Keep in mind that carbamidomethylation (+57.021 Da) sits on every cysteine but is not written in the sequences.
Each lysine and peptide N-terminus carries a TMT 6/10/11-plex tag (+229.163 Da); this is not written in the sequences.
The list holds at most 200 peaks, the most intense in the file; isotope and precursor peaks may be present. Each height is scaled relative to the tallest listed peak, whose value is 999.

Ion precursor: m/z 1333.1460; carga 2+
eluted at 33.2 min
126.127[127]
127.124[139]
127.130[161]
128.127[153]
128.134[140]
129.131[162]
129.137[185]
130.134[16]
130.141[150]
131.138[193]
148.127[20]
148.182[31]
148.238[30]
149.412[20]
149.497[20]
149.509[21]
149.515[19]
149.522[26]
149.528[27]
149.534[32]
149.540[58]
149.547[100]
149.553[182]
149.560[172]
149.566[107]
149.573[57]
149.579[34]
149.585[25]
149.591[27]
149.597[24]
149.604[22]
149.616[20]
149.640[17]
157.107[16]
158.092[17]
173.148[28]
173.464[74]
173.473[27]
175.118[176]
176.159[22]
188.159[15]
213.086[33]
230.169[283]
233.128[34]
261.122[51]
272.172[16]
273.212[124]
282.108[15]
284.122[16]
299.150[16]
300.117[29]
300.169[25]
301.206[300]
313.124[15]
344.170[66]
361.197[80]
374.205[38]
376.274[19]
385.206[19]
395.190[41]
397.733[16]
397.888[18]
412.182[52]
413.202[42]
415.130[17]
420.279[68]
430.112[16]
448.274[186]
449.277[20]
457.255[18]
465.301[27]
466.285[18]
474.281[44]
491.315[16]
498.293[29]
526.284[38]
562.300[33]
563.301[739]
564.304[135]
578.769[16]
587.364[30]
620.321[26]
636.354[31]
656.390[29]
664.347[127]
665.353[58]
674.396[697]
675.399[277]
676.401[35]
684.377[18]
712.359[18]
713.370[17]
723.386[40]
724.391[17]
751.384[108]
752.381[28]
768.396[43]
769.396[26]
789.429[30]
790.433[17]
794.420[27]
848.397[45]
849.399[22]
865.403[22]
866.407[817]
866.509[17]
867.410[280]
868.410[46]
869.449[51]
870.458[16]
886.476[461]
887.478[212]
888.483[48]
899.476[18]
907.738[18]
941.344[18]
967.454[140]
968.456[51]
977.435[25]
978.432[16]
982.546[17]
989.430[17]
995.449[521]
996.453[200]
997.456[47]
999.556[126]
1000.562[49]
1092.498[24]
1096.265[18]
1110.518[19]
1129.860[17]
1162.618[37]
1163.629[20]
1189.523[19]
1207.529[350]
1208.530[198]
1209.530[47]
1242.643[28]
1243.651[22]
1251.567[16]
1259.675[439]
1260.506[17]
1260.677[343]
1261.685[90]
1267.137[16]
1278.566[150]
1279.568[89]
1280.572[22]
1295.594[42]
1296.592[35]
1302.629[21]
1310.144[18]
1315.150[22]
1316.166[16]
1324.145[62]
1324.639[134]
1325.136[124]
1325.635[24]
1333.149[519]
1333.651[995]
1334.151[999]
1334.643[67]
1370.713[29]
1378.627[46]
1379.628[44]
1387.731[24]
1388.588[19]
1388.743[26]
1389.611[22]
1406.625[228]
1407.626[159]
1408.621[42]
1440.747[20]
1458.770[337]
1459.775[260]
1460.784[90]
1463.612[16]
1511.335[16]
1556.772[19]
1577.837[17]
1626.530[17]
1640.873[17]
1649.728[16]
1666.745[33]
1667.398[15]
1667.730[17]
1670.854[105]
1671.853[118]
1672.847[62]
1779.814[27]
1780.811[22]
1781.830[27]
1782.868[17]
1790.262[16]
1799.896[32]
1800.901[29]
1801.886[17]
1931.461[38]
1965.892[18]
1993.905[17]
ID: AFDTSDEPDAQPYLPDSILWR
Probability: 99%
Modified residues: only the fixed ones; Formula: C118[13C]4H178N27[15N]O39; Explained intensity: 86%; Bonds covered: 20 of 20; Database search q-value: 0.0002; Protein: asparagine synthase (glutamine-hydrolyzing) (CTHT_0063130, G0SEB2); Position in protein: 451-471; Organism: Chaetomium thermophilum; Observed mass: 2664.277 Da
Fragment ions:
126.13: reporter
127.12: reporter
127.13: reporter
128.13: reporter
128.13: reporter
129.13: reporter
129.14: reporter
130.13: reporter
130.14: reporter
131.14: reporter
157.11: y1-H2O+
158.09: y1-NH3+
175.12: y1+
213.09: int PD
230.17: intact tag
233.13: int PY-CO
261.12: int PY
272.17: int LW-CO
273.21: a1+
282.11: int PDS-H2O
284.12: int PDA
300.12: int PDS
300.17: int LW
301.21: b1+
344.17: y2-NH3+
361.20: y2+
374.21: int PYL
412.18: int PDAQ
413.20: int LPDS
420.28: a2+
448.27: b2+
449.28: b2+ M+1
457.26: y3-NH3+
474.28: y3+
526.28: int PDSIL
563.30: b3+
564.30: b3+ M+1
587.36: y4+
636.35: a4+
656.39: y5-H2O+
664.35: b4+
665.35: b4+ M+1
674.40: y5+
675.40: y5+ M+1
676.40: y5+ M+2
723.39: a5+
724.39: a5+ M+1
751.38: b5+
752.38: b5+ M+1
789.43: y6+
790.43: y6+ M+1
848.40: b6-H2O+
849.40: b6-H2O+ M+1
866.41: b6+
867.41: b6+ M+1
868.41: b6+ M+2
869.45: y7-NH3+
870.46: y7-NH3+ M+1
886.48: y7+
887.48: y7+ M+1
888.48: y7+ M+2
967.45: a7+
968.46: a7+ M+1
977.44: b7-H2O+
978.43: b7-H2O+ M+1
995.45: b7+
996.45: b7+ M+1
997.46: b7+ M+2
999.56: y8+
1000.56: y8+ M+1
1092.50: b8+
1162.62: y9+
1163.63: y9+ M+1
1189.52: b9-H2O+
1207.53: b9+
1208.53: b9+ M+1
1209.53: b9+ M+2
1242.64: y10-NH3+
1243.65: y10-NH3+ M+1
1259.68: y10+
1260.68: y10+ M+1
1261.69: y10+ M+2
1278.57: b10+
1279.57: b10+ M+1
1280.57: b10+ M+2
1324.15: prec-H2O++
1324.64: prec-NH3++
1325.14: prec-NH3++ M+1
1325.64: prec-NH3++ M+2
1333.15: prec++
1333.65: prec++ M+1
1334.15: prec++ M+2
1334.64: prec++ M+3
1370.71: y11-NH3+
1378.63: a11+
1379.63: a11+ M+1
1387.73: y11+
1388.74: y11+ M+1
1406.63: b11+
1407.63: b11+ M+1
1408.62: b11+ M+2
1440.75: y12-H2O+
1458.77: y12+
1459.78: y12+ M+1
1460.78: y12+ M+2
1556.77: y13-NH3+
1666.75: b13+
1670.85: y14+
1671.85: y14+ M+1
1672.85: y14+ M+2
1779.81: b14+
1780.81: b14+ M+1
1781.83: b14+ M+2
1782.87: y15-NH3+
1799.90: y15+
1800.90: y15+ M+1

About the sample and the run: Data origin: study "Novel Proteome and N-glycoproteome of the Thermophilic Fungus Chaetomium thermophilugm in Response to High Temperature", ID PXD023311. Material from Thermochaetoides thermophila was analysed. Conditions of this sample: strain: CGMCC 3.17990; material: mycelium; medium: CCM medium; time: 3 days growth; temperature: 30, 50 and 55 °C mixed in one TMT set; fraction: 10. The digestion used trypsin. Peptides were fragmented with HCD and the spectra were recorded on Q Exactive Plus.